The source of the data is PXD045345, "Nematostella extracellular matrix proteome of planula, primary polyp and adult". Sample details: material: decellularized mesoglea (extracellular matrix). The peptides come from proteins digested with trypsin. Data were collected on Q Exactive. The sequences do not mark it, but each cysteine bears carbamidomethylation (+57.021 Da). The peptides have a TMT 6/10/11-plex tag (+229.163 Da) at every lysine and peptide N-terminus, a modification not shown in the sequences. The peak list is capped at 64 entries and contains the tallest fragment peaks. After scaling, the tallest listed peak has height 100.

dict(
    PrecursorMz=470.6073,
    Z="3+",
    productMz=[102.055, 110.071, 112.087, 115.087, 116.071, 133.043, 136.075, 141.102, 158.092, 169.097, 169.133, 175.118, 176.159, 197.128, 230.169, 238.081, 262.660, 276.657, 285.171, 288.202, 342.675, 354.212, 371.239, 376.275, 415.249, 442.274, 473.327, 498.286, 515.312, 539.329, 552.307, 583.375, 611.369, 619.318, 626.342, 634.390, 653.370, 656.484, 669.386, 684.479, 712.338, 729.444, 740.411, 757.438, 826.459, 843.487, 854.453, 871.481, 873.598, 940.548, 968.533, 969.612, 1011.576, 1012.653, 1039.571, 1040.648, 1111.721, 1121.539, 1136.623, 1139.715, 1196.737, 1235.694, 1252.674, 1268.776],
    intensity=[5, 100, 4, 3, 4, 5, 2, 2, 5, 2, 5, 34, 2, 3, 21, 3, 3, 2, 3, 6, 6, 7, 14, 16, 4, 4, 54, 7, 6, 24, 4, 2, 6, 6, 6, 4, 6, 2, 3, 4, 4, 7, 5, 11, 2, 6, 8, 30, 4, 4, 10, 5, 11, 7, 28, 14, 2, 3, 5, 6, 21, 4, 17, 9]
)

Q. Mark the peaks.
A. 102.06: imm(E) | 112.09: imm(R-17) | 158.09: y1-17 | 175.12: y1 | 230.17: intact tag | 354.21: y3-17 | 371.24: y3 | 442.27: y4 | 498.29: b2-17 | 515.31: b2 | 539.33: y5 | 611.37: b3-17 | 653.37: y6 | 729.44: a4 | 740.41: b4-17 | 757.44: b4 | 843.49: a5 | 854.45: b5-17 | 871.48: b5 | 968.53: b6 | 1011.58: a7 | 1039.57: b7 | 1136.62: b8 | 1235.69: b9

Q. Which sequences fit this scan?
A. ERLENPAPVR
ID confidence: 0.99

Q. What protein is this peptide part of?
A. 60S ribosomal protein L3 (NEMVEDRAFT_v1g237519, A7SU78), residues 200 to 209.

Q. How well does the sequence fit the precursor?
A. m/z calculated: 470.6069. Resulting error: +0.8 ppm.

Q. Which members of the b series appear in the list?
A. b2, b4, b5, b6, b7, b8 and b9.

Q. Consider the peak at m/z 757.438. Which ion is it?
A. The ion b4 accounts for m/z 757.438: the first 4 residues (ERLE), charge 1+.